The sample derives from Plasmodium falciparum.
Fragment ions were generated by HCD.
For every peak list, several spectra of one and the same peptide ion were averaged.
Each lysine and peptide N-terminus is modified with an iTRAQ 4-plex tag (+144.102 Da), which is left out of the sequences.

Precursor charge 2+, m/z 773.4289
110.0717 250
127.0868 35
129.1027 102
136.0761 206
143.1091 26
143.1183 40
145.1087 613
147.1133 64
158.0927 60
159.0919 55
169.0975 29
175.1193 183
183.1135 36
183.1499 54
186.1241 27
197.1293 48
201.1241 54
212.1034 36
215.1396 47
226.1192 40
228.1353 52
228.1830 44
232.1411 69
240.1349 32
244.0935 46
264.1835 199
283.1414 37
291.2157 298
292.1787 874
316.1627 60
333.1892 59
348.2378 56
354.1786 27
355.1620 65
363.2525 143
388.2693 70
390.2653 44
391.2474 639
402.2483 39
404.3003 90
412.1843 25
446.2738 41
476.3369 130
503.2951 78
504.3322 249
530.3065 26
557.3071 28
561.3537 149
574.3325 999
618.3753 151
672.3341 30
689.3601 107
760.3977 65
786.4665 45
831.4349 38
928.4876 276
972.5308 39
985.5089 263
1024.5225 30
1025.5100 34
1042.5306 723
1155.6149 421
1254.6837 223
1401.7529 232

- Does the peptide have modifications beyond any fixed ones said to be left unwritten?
  No modification to report.

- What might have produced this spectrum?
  {"FVLGGPAADAGLTGR": 0.99}

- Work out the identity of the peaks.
  175.12 is y1, 232.14 is y2, 333.19 is y3, 446.27 is y4, 503.30 is y5, 574.33 is y6, 689.36 is y7, 760.40 is y8, 831.43 is y9, 928.49 is y10, 985.51 is y11, 1042.53 is y12, 1155.61 is y13, 1254.68 is y14, 292.18 is b1, 391.25 is b2, 504.33 is b3, 561.35 is b4, 618.38 is b5, 786.47 is b7, 972.53 is b9, 158.09 is y1-NH3, 316.16 is y3-NH3, 557.31 is y6-NH3, 672.33 is y7-NH3, 1024.52 is y12-H2O, 1025.51 is y12-NH3, 264.18 is a1, 363.25 is a2, 476.34 is a3, 169.10 is internal PA, 197.13 is internal LT-H2O, 212.10 is internal GGP, 215.14 is internal LT, 226.12 is internal GPA, 228.14 is internal LGG, 240.13 is internal PAA, 244.09 is internal DAG, 283.14 is internal GGPA, 355.16 is internal PAAD, 145.11 is cleaved tag

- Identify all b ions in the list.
  b1, b2, b3, b4, b5, b7 and b9.

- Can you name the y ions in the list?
  y1, y2, y3, y4, y5, y6, y7, y8, y9, y10, y11, y12, y13 and y14.